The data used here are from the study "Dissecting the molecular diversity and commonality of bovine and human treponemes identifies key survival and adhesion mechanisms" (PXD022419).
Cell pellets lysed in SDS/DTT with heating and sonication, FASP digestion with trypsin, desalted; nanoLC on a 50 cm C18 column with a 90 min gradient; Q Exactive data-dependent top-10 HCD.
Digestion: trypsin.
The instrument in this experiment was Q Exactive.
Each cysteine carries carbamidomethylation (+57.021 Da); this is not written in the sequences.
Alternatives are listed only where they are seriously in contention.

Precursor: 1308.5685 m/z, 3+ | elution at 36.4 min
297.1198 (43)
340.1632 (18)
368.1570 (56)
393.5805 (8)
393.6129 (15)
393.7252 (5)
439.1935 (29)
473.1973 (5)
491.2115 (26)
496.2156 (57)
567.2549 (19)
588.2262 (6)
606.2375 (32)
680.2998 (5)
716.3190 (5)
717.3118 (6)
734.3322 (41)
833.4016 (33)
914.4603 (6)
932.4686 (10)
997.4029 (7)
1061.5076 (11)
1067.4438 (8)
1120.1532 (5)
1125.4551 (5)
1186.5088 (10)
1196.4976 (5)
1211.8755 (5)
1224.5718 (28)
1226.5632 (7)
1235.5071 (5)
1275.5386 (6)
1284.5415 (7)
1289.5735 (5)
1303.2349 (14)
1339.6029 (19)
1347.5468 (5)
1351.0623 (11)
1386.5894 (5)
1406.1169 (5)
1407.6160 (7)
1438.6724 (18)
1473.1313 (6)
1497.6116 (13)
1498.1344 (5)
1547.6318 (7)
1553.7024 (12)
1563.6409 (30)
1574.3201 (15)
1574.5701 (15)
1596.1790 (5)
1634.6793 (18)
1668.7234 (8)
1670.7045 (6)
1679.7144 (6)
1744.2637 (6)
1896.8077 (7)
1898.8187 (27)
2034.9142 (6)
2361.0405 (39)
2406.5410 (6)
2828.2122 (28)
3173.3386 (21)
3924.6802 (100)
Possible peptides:
#1 (-17.03)-QQGAAGAGQTQDGGHTDAGPTHGTADDVDYEVVKDNDDK, probability 99%
Precursor mass error: +2.2 ppm
Explained intensity: 63%
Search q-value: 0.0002
Source protein: Chaperone protein DnaK (dnaK, A0A0B7GVT9)
Protein positions: 599-637
Residues the ladder does not order: Q1-G3, G8-D12, G13-D17, G19-A25, N36-K39
Fragment assignments:
297.1198 (43) = b3
340.1632 (18) = a4
368.1570 (56) = b4
393.5805 (8) = n/a
393.6129 (15) = n/a
393.7252 (5) = n/a
439.1935 (29) = b5
473.1973 (5) = y4-H2O
491.2115 (26) = y4
496.2156 (57) = b6
567.2549 (19) = b7
588.2262 (6) = y5-H2O
606.2375 (32) = y5
680.2998 (5) = n/a
716.3190 (5) = y6-H2O
717.3118 (6) = y6-NH3
734.3322 (41) = y6
833.4016 (33) = y7
914.4603 (6) = y8-H2O
932.4686 (10) = y8
997.4029 (7) = n/a
1061.5076 (11) = y9
1067.4438 (8) = n/a
1120.1532 (5) = n/a
1125.4551 (5) = n/a
1186.5088 (10) = n/a
1196.4976 (5) = n/a
1211.8755 (5) = n/a
1224.5718 (28) = y10
1226.5632 (7) = n/a
1235.5071 (5) = n/a
1275.5386 (6) = n/a
1284.5415 (7) = b28-NH3²⁺
1289.5735 (5) = n/a
1303.2349 (14) = n/a
1339.6029 (19) = y11
1347.5468 (5) = n/a
1351.0623 (11) = n/a
1386.5894 (5) = n/a
1406.1169 (5) = n/a
1407.6160 (7) = n/a
1438.6724 (18) = y12
1473.1313 (6) = n/a
1497.6116 (13) = n/a
1498.1344 (5) = n/a
1547.6318 (7) = n/a
1553.7024 (12) = y13
1563.6409 (30) = b17
1574.3201 (15) = n/a
1574.5701 (15) = n/a
1596.1790 (5) = n/a
1634.6793 (18) = b18
1668.7234 (8) = y14
1670.7045 (6) = y32-NH3²⁺
1679.7144 (6) = n/a
1744.2637 (6) = n/a
1896.8077 (7) = n/a
1898.8187 (27) = n/a
2034.9142 (6) = n/a
2361.0405 (39) = y22
2406.5410 (6) = n/a
2828.2122 (28) = y27
3173.3386 (21) = b33-NH3
3924.6802 (100) = n/a